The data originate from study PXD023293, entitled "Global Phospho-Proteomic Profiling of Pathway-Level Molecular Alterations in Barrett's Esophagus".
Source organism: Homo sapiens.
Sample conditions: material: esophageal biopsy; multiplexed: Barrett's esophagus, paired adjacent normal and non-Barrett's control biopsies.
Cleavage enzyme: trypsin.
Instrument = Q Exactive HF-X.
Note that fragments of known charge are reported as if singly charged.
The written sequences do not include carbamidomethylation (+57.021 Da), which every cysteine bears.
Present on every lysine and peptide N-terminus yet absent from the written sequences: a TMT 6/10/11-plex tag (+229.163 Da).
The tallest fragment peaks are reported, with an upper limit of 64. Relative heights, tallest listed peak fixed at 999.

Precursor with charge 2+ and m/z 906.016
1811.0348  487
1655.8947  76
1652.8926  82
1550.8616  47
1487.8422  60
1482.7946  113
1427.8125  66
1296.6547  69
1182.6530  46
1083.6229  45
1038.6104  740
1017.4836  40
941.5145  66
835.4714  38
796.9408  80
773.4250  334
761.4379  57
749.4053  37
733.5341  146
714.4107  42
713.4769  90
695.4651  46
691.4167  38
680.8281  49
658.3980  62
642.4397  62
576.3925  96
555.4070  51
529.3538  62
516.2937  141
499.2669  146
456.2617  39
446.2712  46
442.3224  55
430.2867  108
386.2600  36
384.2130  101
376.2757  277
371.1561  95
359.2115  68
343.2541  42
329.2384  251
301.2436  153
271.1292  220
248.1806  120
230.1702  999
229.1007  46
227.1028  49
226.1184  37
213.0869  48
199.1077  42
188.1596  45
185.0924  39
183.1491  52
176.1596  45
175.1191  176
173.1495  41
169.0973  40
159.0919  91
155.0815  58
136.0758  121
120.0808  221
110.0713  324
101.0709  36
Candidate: VTVEDPALQIPPFR
Conf.: secure, 99%
Elemental formula: C81[13C]4H136N19[15N]O23
Intensity explained: 54%
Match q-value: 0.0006
Measured neutral mass: 1810.017 Da
Matched peaks:
m/z 101.07: Imm-Q
m/z 120.08: Imm-F
m/z 175.12: y1
m/z 230.17: intact tag
m/z 301.24: a1
m/z 329.24: b1
m/z 430.29: b2
m/z 499.27: y4-17
m/z 516.29: y4
m/z 529.35: b3
m/z 658.40: b4
m/z 773.43: b5
m/z 941.51: b7
m/z 1038.61: y9
m/z 1182.65: b9
m/z 1482.79: y13
m/z 1811.03: precursor